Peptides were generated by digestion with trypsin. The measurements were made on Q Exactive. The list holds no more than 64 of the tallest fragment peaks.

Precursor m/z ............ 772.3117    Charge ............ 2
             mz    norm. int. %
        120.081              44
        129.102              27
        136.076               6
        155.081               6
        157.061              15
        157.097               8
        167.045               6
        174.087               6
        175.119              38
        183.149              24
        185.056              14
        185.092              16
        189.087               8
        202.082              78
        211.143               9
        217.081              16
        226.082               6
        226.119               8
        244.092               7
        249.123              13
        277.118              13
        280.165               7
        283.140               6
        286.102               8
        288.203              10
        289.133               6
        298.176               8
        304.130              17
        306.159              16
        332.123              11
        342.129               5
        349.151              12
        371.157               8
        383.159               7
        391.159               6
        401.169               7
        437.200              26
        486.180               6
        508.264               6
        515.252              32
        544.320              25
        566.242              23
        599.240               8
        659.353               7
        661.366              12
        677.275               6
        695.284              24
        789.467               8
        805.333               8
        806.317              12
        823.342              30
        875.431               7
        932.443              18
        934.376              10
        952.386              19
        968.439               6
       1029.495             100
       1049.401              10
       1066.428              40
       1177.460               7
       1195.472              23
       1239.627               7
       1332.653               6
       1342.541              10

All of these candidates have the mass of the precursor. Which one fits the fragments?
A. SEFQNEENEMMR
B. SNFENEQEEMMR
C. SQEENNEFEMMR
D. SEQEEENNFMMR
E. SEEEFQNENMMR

B
Count the b and y ions that match: 5 for A, 12 for B, 4 for C, 4 for D and 4 for E.

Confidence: confident
Peak identities:
120.081: immonium F
174.087: a2
175.119: y1
185.056: b2-NH3
202.082: b2
226.082: internal-EN-H2O
244.092: internal-EN
249.123: internal-FE-CO
277.118: internal-FE
289.133: y2-NH3
306.159: y2
332.123: b3-NH3
349.151: b3
391.159: internal-NFE
437.200: y3
566.242: y4
677.275: y5-H2O
695.284: y5
805.333: y6-H2O
806.317: y6-NH3
823.342: y6
934.376: y7-H2O
952.386: y7
1049.401: y8-NH3
1066.428: y8
1177.460: y9-H2O
1195.472: y9
1342.541: y10